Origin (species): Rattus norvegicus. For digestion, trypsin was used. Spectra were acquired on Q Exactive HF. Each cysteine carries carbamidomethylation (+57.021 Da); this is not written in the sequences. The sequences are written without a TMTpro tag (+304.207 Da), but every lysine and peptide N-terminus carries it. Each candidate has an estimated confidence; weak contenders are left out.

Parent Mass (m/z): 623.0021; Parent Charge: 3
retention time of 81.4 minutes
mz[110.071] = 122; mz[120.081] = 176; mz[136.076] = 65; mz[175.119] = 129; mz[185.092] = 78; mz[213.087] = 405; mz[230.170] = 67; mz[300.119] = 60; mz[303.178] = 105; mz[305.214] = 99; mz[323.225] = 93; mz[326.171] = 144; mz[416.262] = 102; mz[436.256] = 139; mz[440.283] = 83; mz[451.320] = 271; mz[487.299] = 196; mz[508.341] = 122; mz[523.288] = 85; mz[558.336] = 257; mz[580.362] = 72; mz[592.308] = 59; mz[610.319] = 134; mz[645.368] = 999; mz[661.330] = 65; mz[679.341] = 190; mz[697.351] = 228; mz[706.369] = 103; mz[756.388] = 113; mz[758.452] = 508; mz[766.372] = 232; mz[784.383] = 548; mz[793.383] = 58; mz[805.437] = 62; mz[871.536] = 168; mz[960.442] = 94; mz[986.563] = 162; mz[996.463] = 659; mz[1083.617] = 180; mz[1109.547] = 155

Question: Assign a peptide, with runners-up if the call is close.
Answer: MSSSSPDLLSAALGAR
Reliability: 0.99

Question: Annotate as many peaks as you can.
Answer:
ion	m/z
y1	175.119
internal SP	185.092
internal PD	213.087
internal SPD	300.119
y3	303.178
tag ion	305.214
internal PDL	326.171
y4	416.262
b1	436.256
y5	487.299
b2	523.288
y6	558.336
b3-18	592.308
b3	610.319
y7	645.368
b4-18	679.341
b4	697.351
a5	756.388
y8	758.452
b5-18	766.372
b5	784.383
y9	871.536
y10	986.563
b7	996.463
y11	1083.617
b8	1109.547